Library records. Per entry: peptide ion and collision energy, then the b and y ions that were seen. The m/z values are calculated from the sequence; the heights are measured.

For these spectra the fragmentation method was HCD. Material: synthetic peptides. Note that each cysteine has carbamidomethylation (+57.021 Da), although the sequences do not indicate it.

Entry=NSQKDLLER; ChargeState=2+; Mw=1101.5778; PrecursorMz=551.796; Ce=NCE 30
Ion m/z, relative abundance, ion
175.119, 428, y1
202.082, 238, b2
287.135, 24, b5^2
304.162, 190, y2
330.141, 190, b3
387.229, 119, y6^2
417.246, 214, y3
451.259, 190, y7^2
458.236, 24, b4
494.775, 1000, y8^2
530.330, 500, y4
573.263, 143, b5
645.357, 905, y5
686.347, 24, b6
773.452, 690, y6
799.431, 24, b7
901.510, 238, y7
928.473, 48, b8
988.542, 24, y8
//

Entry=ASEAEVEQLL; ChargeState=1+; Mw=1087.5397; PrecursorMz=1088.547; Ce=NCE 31
Ion m/z, relative abundance, ion
132.102, 110, y1
159.076, 100, b2
245.186, 130, y2
288.119, 560, b3
359.156, 410, b4
488.199, 1000, b5
587.267, 600, b6
716.310, 350, b7
844.368, 240, b8
957.452, 190, b9
//

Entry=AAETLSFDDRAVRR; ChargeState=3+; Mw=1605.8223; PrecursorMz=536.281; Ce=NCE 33
Ion m/z, relative abundance, ion
143.081, 1000, b2
272.124, 250, b3
329.217, 71, y5^2
373.172, 143, b4
386.730, 71, y6^2
486.256, 71, b5
517.778, 36, y8^2
561.294, 286, y9^2
617.836, 250, y10^2
668.360, 500, y11^2
732.881, 536, y12^2
768.400, 286, y13^2
//

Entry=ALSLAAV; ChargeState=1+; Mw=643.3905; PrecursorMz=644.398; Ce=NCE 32
Ion m/z, relative abundance, ion
185.128, 250, b2
189.123, 167, y2
272.160, 467, b3
373.245, 100, y4
385.245, 967, b4
456.282, 1000, b5
527.319, 417, b6
//

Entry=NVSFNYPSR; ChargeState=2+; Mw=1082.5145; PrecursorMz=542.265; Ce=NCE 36
Ion m/z, relative abundance, ion
175.119, 60, y1
214.119, 140, b2
262.151, 10, y2
301.151, 30, b3
359.204, 180, y3
522.267, 110, y4
636.310, 170, y5
783.378, 200, y6
870.410, 1000, y7
//

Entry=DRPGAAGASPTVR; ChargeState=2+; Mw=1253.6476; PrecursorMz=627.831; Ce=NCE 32
Ion m/z, relative abundance, ion
175.119, 120, y1
272.135, 150, b2
472.288, 20, y4
492.267, 140, y11^2
559.320, 20, y5
570.318, 1000, y12^2
687.378, 50, y7
696.342, 20, b8
758.416, 40, y8
783.374, 60, b9
829.453, 20, y9
886.474, 30, y10
981.475, 30, b11
983.527, 260, y11
1080.543, 50, b12
//

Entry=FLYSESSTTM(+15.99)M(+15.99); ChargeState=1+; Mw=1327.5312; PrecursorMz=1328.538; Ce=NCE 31
Ion m/z, relative abundance, ion
166.053, 80, y1
261.160, 290, b2
313.089, 1000, y2
414.136, 660, y3
424.223, 80, b3
511.255, 100, b4
515.184, 250, y4
602.216, 120, y5
689.248, 100, y6
727.330, 80, b6
915.409, 50, b8
//

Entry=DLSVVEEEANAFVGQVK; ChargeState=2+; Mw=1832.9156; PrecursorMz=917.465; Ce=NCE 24
Ion m/z, relative abundance, ion
147.113, 160, y1
316.150, 220, b3
415.219, 350, b4
431.261, 520, y4
514.287, 220, b5
530.330, 230, y5
677.398, 230, y6
748.435, 140, y7
862.478, 360, y8
933.515, 480, y9
1062.558, 410, y10
1157.532, 180, b11
1191.600, 310, y11
1320.643, 1000, y12
1403.669, 190, b13
1419.711, 640, y13
//

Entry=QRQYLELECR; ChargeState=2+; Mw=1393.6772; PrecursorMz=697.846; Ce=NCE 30
Ion m/z, relative abundance, ion
175.119, 400, y1
285.167, 250, b2
335.150, 1000, y2
464.192, 60, y3
577.276, 500, y4
633.817, 70, y9^2
706.319, 280, y5
818.416, 500, b6
819.403, 320, y6
931.500, 90, b7
982.466, 260, y7
1060.542, 820, b8
1110.525, 480, y8
1220.573, 150, b9
//

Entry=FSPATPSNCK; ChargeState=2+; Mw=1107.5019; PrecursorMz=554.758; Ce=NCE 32
Ion m/z, relative abundance, ion
147.113, 20, y1
235.108, 150, b2
303.139, 50, y5^2
307.143, 60, y2
353.663, 50, y6^2
403.198, 20, b4
421.186, 50, y3
437.708, 1000, y8^2
481.224, 50, y9^2
504.245, 10, b5
508.218, 70, y4
605.271, 980, y5
706.319, 490, y6
777.356, 270, y7
874.409, 370, y8
961.441, 30, y9
//

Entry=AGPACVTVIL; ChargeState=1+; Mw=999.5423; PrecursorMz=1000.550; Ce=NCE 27
Ion m/z, relative abundance, ion
226.119, 118, b3
245.186, 26, y2
297.156, 250, b4
457.186, 368, b5
544.370, 13, y5
556.255, 895, b6
657.302, 566, b7
704.401, 26, y6
756.371, 1000, b8
869.455, 684, b9
872.491, 66, y8
//

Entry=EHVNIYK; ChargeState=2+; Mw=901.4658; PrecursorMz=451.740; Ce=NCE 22
Ion m/z, relative abundance, ion
147.113, 790, y1
267.109, 550, b2
310.176, 500, y2
366.177, 230, b3
387.219, 760, y6^2
423.260, 90, y3
537.303, 710, y4
593.304, 280, b5
636.372, 1000, y5
756.367, 540, b6
//